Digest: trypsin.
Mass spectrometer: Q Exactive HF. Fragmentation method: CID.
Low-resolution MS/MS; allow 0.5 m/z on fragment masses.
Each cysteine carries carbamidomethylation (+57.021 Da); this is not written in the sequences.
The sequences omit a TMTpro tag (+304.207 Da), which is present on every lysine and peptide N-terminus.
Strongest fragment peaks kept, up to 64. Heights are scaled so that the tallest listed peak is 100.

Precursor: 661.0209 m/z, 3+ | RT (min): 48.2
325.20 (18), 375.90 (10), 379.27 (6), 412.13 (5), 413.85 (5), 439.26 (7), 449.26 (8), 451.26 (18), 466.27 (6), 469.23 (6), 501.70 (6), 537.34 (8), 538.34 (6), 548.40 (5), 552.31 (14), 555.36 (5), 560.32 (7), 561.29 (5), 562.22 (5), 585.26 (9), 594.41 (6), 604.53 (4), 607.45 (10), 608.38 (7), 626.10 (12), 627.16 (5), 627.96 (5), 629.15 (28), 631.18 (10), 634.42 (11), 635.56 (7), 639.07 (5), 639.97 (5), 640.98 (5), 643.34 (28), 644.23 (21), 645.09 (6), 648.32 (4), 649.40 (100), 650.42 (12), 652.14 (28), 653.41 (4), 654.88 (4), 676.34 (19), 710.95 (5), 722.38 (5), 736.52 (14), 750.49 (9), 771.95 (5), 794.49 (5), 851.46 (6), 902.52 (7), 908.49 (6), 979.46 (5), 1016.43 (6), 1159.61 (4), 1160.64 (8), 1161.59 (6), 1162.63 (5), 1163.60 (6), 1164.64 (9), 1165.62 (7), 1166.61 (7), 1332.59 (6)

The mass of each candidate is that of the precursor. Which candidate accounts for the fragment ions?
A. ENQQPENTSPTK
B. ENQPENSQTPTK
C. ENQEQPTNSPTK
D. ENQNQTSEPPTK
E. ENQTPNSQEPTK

Which one? B, ENQPENSQTPTK.

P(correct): 99%
Fragment annotation:
649.40 → y3
676.34 → b3
325.20 → y3++
451.26 → y1
552.31 → y2
650.42 → y3 M+1
375.90 → y4++
607.45 → b8-H2O++
750.49 → y4
902.52 → b5
1332.59 → b9
1016.43 → b6
548.40 → b2
648.32 → a3
653.41 → y9++